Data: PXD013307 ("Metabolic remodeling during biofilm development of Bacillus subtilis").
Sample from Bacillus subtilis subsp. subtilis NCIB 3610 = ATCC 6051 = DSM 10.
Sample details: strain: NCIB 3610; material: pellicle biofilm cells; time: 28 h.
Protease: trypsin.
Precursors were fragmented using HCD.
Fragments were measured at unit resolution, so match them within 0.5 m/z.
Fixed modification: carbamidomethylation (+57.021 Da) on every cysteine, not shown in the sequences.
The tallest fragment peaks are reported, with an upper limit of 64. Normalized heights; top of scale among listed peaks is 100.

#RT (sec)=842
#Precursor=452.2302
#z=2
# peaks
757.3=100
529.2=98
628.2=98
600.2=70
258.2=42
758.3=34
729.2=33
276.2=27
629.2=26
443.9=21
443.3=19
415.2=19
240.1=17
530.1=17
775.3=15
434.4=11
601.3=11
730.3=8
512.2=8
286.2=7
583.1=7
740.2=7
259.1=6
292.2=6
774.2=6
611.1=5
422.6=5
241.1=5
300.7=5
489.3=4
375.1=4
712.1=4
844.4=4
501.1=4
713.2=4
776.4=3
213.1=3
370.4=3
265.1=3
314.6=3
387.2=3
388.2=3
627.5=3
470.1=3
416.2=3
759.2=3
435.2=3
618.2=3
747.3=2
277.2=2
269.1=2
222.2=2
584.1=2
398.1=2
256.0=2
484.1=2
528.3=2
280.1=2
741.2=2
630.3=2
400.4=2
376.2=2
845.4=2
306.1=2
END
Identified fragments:
b6 757.3
b4 529.2
b5 628.2
a2 258.2
b6+i 758.3
y2 276.2
b5+i 629.2
parent-H2O(2+) 443.3
b3 415.2
b4+i 530.1
b4-NH3 512.2
b2 286.2
b6-NH3 740.2
y4 489.3
y3 375.1
a3 387.2
b3+i 416.2
y6 747.3
b2-NH3 269.1
b3-NH3 398.1
b6-NH3+i 741.2
Suggested sequence: REENVEK (confidence 99%)
Chemical formula: C36H62N12O15; Precursor mass error: +0.1 ppm; Matched intensity: 63%; Bonds covered: 6 of 6; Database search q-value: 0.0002; Protein: GTP pyrophosphokinase (relA, O54408); Stretches of unproven order: none